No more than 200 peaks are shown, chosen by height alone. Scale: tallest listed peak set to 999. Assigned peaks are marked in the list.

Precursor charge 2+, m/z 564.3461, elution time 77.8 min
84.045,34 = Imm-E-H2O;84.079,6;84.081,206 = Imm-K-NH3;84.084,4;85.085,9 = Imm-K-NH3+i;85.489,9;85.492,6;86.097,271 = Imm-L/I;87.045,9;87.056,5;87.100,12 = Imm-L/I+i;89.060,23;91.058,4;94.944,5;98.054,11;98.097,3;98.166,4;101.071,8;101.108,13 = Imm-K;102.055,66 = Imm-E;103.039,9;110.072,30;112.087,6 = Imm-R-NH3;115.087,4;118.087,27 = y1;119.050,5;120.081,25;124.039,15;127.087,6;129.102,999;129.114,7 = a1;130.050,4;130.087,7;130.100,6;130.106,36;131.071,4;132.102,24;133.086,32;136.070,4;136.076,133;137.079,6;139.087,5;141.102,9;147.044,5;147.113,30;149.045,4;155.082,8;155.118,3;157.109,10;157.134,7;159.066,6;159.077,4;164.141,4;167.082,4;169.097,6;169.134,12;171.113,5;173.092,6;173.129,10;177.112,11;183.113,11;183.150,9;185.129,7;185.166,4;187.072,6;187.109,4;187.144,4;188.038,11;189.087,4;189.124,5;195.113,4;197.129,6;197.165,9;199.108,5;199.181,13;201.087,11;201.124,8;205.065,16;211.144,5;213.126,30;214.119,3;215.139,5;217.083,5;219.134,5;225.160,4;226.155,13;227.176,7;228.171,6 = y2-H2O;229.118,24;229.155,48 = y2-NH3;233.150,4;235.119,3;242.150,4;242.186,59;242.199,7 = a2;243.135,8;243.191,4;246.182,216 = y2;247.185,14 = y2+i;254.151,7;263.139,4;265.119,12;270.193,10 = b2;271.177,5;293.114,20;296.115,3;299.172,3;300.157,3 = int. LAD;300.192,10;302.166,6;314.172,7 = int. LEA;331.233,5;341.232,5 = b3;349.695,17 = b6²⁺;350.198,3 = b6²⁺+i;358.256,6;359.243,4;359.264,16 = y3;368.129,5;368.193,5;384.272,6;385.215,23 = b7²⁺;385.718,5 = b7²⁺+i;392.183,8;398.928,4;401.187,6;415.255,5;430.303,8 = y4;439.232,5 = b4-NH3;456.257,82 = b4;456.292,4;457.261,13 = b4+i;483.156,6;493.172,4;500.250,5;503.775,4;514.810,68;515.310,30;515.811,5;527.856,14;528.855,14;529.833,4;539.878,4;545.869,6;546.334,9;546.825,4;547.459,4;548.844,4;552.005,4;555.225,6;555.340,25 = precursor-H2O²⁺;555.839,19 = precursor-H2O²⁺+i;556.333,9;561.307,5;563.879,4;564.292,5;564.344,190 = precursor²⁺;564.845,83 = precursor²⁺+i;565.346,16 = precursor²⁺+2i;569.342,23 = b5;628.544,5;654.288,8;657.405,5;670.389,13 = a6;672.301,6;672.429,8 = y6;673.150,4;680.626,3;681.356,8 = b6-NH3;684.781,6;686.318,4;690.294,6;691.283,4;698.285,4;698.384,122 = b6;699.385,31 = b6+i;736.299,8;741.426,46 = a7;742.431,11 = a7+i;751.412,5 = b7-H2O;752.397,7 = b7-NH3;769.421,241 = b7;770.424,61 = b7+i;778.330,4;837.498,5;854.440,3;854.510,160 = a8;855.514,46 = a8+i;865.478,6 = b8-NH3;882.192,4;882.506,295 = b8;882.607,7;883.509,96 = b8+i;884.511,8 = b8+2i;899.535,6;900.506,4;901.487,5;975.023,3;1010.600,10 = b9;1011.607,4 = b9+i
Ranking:
1) RLADLEALKV	0.99
Formula: C50H90N14O15 | Monoisotopic mass: 1126.6710 Da | Share of listed intensity explained: 53% | Backbone bonds with an ion: 8 of 9 | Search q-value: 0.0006 | Protein match: Ribonuclease H2 subunit A (RNASEH2A, O75792) | Protein positions: 56-65 | Protein's organism: Homo sapiens | Residues the ladder does not order: R1-L2

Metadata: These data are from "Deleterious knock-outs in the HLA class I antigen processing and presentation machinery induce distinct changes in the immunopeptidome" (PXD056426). The material is from Homo sapiens. Sample details: strain: HAP1; material: cultured cells; extract: HLA class I immunopeptides (W6/32 immunoprecipitation). The analysis was done without digesting the sample with a protease. Instrument used: Q Exactive HF. Fragmentation used: HCD.